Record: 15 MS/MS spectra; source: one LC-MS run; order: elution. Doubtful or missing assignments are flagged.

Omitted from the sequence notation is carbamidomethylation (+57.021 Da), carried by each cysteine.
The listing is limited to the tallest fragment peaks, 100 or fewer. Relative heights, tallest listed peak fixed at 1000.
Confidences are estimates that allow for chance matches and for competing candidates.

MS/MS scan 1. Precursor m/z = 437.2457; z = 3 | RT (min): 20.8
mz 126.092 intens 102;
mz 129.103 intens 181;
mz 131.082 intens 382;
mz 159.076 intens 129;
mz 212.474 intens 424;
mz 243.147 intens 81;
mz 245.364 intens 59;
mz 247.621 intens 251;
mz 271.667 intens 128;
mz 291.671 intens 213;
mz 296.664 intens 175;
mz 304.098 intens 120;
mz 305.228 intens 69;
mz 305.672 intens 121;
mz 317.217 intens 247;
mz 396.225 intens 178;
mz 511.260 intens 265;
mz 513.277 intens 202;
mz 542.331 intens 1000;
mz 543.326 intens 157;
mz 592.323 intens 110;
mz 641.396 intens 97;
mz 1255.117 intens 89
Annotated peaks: 317.217 [y2] | 542.331 [y4] | 271.667 [y4^2] | 641.396 [y5] | 159.076 [b2] | 129.103 [y1-H2O] | 131.082 [a2] | 243.147 [int NK] | 396.225 [int PQK[Acetyl]] | 511.260 [int PGGGNK] | 126.092 [imm K(ac)-NH3]
Peptide: SAPGGGNKVPQK[Acetyl]K
Confidence: 90%
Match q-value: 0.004; Protein: Nucleophosmin (Npm1, Q61937); Location: 143-155; Taxon: Mus musculus

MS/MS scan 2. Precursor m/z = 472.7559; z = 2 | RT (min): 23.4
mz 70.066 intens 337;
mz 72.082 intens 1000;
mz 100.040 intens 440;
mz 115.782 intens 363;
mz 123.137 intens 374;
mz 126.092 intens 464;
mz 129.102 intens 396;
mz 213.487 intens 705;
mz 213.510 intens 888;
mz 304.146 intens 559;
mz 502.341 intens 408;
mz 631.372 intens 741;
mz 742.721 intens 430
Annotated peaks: 502.341 [y4] | 631.372 [y5] | 100.040 [b1] | 129.102 [y1-H2O] | 72.082 [imm V] | 126.092 [imm K(ac)-NH3]
Peptide: [Acetyl]-GDVEK[Acetyl]GKK
Confidence: 45%
Not ruled out: [Acetyl]-GDVEKGK[Acetyl]K (30%); GDVEK[Acetyl]GK[Acetyl]K (10%)
Localization is not certain.

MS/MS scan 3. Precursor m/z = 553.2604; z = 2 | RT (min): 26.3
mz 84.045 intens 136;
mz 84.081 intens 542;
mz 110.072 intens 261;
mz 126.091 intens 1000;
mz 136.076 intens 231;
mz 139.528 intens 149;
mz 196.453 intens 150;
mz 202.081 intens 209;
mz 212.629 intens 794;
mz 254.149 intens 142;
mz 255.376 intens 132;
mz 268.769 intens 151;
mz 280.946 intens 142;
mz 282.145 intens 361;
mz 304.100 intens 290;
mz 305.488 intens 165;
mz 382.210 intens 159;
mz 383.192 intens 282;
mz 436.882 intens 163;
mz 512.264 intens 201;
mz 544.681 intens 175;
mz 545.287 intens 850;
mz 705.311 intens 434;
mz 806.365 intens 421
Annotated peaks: 545.287 [y4] | 705.311 [y5] | 806.365 [y6] | 282.145 [b2-H2O] | 383.192 [b3-H2O] | 84.045 [imm E-H2O] | 126.091 [imm K(ac)-NH3]
Peptide: EK[Acetyl]TCPLCR
Confidence: 85%
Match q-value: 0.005; Protein: E3 ubiquitin-protein ligase RNFT1 (Rnft1, Q9DCN7); Location: 366-373; Taxon: Mus musculus

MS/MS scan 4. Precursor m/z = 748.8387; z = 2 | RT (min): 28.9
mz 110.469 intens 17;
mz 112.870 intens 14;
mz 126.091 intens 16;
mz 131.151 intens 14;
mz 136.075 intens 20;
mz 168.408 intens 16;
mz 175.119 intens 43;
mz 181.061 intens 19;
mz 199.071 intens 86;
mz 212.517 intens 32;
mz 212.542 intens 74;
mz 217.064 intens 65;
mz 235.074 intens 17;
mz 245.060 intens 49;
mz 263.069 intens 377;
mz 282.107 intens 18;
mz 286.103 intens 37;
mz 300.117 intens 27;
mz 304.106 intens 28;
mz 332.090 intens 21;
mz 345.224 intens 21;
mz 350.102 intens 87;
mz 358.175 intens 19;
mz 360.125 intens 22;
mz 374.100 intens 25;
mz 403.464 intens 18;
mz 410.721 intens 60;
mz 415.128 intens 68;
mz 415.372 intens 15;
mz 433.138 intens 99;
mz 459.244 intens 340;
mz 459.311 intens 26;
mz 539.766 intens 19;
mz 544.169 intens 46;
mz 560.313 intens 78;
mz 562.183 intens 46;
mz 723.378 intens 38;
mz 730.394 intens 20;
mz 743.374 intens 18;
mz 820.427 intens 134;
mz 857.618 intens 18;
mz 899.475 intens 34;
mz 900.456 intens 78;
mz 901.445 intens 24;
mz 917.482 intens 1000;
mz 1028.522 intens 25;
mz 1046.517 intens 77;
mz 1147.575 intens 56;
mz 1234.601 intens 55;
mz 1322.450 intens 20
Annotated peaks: 175.119 [y1] | 345.224 [y2] | 560.313 [y4] | 723.378 [y5] | 820.427 [y6] | 410.721 [y6^2] | 917.482 [y7] | 459.244 [y7^2] | 1046.517 [y8] | 1147.575 [y9] | 1234.601 [y10] | 263.069 [b2] | 350.102 [b3] | 899.475 [y7-H2O] | 900.456 [y7-NH3] | 1028.522 [y8-H2O] | 199.071 [b2-CH4SO] | 245.060 [b2-H2O] | 286.103 [b3-CH4SO] | 332.090 [b3-H2O] | 433.138 [b4-H2O] | 562.183 [b5-H2O] | 235.074 [a2] | 358.175 [int PPY] | 743.374 [int PPYSQK[Acetyl]] | 126.091 [imm K(ac)-NH3] | 136.075 [imm Y]
Peptide: M[Oxidation]DSTEPPYSQK[Acetyl]R
Confidence: 99%
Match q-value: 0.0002; Protein: Elongation factor 1-alpha 1 (Eef1a1, P10126); Location: 155-166; Taxon: Mus musculus

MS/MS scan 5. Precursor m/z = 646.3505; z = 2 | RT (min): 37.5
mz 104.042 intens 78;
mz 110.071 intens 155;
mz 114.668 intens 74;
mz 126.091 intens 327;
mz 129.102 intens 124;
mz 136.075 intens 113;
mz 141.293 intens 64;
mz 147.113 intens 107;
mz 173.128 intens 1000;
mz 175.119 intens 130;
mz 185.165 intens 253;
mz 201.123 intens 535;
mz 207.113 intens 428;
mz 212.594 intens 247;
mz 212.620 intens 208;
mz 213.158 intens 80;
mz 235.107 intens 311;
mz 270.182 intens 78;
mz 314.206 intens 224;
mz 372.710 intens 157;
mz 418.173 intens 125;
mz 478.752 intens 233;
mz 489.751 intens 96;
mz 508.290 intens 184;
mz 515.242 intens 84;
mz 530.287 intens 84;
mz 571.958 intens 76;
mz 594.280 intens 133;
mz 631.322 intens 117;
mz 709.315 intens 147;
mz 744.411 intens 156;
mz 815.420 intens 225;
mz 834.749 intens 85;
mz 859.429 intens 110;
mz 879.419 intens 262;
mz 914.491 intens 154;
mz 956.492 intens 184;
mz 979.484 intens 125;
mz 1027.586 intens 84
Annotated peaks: 147.113 [y1] | 594.280 [y5] | 709.315 [y6] | 879.419 [y7] | 489.751 [y8^2] | 201.123 [b2] | 314.206 [b3] | 129.102 [y1-H2O] | 530.287 [y5-CH4SO] | 815.420 [y7-CH4SO] | 914.491 [y8-CH4SO] | 173.128 [a2] | 515.242 [int K[Acetyl]DTQ] | 126.091 [imm K(ac)-NH3]
Peptide: SILVK[Acetyl]DTQAM[Oxidation]K
Confidence: 99%
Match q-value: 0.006

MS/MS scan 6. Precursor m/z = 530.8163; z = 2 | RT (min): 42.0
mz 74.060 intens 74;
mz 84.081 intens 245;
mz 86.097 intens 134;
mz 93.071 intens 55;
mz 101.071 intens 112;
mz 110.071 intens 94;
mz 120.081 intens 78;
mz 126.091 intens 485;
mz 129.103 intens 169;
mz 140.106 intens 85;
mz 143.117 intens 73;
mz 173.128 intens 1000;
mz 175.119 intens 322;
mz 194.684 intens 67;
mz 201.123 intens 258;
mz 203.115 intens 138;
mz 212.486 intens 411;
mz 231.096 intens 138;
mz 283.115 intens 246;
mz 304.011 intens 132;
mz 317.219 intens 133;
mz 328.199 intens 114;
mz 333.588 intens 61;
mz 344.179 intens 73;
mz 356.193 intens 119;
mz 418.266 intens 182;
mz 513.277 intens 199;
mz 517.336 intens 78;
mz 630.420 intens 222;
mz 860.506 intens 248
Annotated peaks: 317.219 [y2] | 418.266 [y3] | 517.336 [y4] | 630.420 [y5] | 860.506 [y7] | 201.123 [b2] | 129.103 [y1-H2O] | 74.060 [a1] | 173.128 [a2] | 231.096 [int TE] | 344.179 [int TEL] | 84.081 [imm K-NH3] | 86.097 [imm L/I] | 126.091 [imm K(ac)-NH3] | 143.117 [imm K(ac)]
Peptide: TVTELVTK[Acetyl]K
Confidence: 98%
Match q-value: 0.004; Protein: pre-rRNA 2'-O-ribose RNA methyltransferase FTSJ3 (Ftsj3, Q9DBE9); Location: 226-234; Taxon: Mus musculus

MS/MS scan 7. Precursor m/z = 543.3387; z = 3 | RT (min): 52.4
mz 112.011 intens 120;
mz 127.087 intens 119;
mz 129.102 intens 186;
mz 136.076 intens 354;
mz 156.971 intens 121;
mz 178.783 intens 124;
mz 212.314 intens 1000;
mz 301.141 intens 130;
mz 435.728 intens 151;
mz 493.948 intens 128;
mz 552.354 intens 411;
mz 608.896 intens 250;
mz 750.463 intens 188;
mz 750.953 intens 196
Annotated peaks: 552.354 [y9^2] | 608.896 [y10^2] | 750.463 [y13^2]
Peptide: KGPELPLVPVK[Acetyl]RPR
Confidence: 60%

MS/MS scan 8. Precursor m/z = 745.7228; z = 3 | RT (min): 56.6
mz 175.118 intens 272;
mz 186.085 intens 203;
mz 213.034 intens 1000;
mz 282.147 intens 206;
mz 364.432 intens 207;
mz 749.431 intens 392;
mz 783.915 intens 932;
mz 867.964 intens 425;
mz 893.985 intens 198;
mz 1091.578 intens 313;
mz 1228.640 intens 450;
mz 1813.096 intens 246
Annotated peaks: 175.118 [y1] | 749.431 [y5] | 1091.578 [y8] | 1228.640 [y9] | 783.915 [y12^2] | 867.964 [y14^2] | 282.147 [b3-NH3] | 186.085 [int GQ]
Peptide: LGQSDPAPLQHQVDIYQK[Acetyl]R
Confidence: 90%
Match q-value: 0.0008

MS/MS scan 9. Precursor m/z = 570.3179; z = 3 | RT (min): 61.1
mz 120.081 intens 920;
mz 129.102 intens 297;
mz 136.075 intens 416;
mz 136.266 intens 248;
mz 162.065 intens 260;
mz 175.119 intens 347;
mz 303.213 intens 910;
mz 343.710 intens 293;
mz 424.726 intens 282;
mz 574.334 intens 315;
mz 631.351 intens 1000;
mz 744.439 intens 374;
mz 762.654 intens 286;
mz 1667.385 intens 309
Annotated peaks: 175.119 [y1] | 303.213 [y2] | 574.334 [y5] | 631.351 [y6] | 744.439 [y7] | 120.081 [imm F] | 136.075 [imm Y]
Peptide: DK[Acetyl]YKQIFLGGVDKR
Confidence: 50%
Not ruled out: DKYK[Acetyl]QIFLGGVDKR (35%)
Localization is not certain.
Protein: ADP/ATP translocase 2 (Slc25a5, P51881); Location: 93-106; Taxon: Mus musculus

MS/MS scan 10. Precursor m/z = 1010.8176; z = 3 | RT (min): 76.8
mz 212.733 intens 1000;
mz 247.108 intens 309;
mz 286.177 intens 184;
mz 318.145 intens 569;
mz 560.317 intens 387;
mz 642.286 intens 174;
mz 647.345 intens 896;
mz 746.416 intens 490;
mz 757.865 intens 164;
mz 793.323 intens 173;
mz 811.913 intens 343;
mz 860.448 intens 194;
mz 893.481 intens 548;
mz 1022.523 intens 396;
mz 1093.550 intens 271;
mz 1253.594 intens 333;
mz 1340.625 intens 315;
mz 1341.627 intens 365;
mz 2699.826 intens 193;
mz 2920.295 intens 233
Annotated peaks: 560.317 [y5] | 647.345 [y6] | 746.416 [y7] | 893.481 [y8] | 1022.523 [y9] | 1093.550 [y10] | 1253.594 [y11] | 1340.625 [y12] | 247.108 [b2-H2O] | 318.145 [b3-H2O] | 286.177 [int TAL] | 1341.627 [y12 iso1]
Peptide: YTALVDQEEKEDVK[Acetyl]SCAEFVSGSQLR
Confidence: 45%
Not ruled out: YTALVDQEEK[Acetyl]EDVKSCAEFVSGSQLR (45%)
Localization is not certain.
Protein: ATP synthase peripheral stalk subunit d, mitochondrial (Atp5pd, Q9DCX2); Location: 86-111; Taxon: Mus musculus

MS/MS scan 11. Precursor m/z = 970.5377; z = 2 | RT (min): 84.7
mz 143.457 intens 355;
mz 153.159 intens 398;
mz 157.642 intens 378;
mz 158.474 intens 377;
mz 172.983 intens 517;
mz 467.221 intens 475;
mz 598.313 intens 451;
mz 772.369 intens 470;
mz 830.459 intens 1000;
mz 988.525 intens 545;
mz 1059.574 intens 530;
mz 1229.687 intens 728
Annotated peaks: 830.459 [y8] | 988.525 [y10] | 1059.574 [y11] | 1229.687 [y12] | 598.313 [b5] | 467.221 [b4-H2O]
Peptide: EIQNLIK[Acetyl]ASAPESGLLSK
Confidence: 90%
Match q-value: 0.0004; Protein: Isochorismatase domain-containing protein 1 (Isoc1, Q91V64); Location: 279-296; Taxon: Mus musculus

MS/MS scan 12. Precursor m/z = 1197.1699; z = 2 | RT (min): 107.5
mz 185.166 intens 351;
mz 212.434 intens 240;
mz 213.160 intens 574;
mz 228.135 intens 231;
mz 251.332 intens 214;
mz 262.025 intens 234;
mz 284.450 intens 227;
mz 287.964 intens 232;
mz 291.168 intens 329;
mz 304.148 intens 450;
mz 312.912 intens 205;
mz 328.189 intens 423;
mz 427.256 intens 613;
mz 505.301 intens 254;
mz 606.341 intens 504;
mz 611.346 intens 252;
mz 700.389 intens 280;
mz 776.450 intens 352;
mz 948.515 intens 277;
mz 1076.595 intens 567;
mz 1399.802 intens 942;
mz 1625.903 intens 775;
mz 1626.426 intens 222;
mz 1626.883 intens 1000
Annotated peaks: 291.168 [y3] | 505.301 [y5] | 606.341 [y6] | 776.450 [y7] | 1076.595 [y10] | 1399.802 [y13] | 1625.903 [y15] | 213.160 [b2] | 427.256 [b4] | 185.166 [a2] | 228.135 [int IN] | 328.189 [int LVD]
Peptide: VLVDINNPEPLIQTAK[Acetyl]TTLGSK
Confidence: 90%
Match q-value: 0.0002; Protein: T-complex protein 1 subunit epsilon (Cct5, P80316); Location: 155-176; Taxon: Mus musculus

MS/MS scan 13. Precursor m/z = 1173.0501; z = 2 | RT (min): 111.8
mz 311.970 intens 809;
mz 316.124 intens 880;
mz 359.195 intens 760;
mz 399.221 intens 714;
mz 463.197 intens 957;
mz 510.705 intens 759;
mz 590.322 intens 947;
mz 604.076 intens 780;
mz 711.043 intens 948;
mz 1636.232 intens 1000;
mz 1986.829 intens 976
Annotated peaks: 590.322 [y4] | 463.197 [b3]
Peptide: EFWELASLDCYNNLSKWK[Acetyl]
Confidence: 30%
Not ruled out: EFWELASLDCYNNLSK[Acetyl]WK (30%)
Localization is not certain.

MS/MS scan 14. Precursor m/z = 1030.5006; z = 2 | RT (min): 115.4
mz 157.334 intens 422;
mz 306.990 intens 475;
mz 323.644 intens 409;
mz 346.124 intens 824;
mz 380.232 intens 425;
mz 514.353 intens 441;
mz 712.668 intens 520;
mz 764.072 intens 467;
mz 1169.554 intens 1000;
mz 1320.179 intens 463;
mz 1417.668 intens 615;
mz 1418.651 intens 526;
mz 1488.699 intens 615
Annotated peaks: 1169.554 [y9] | 1417.668 [y11] | 1488.699 [y12] | 346.124 [b3]
Peptide: TEDLLATFSEFQEK[Acetyl]GFR
Confidence: 90%
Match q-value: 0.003; Protein: R3H and coiled-coil domain-containing protein 1 (R3hcc1, Q8BSI6); Location: 378-394; Taxon: Mus musculus

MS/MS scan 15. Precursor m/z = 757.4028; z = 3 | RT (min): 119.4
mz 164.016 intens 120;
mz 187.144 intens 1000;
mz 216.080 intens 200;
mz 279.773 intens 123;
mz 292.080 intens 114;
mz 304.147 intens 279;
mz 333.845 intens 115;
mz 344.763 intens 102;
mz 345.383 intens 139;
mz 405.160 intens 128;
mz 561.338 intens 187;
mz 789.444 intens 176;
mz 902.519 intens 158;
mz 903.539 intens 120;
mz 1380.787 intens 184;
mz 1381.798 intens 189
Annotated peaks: 561.338 [y5] | 789.444 [y7] | 902.519 [y8] | 1380.787 [y12] | 187.144 [a2] | 292.080 [int CM] | 405.160 [int ICM] | 1381.798 [y12 iso1]
Peptide: TICMLDGVFAFILLDTANKK
Confidence: 60%

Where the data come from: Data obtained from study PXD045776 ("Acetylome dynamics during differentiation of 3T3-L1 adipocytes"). Sample: Mus musculus. Sample conditions: strain: 3T3-L1; material: differentiating adipocyte cells; extract: acetyl-lysine peptide immunoaffinity enrichment. Proteins were subjected to digestion with trypsin. Instrument used: Q Exactive HF.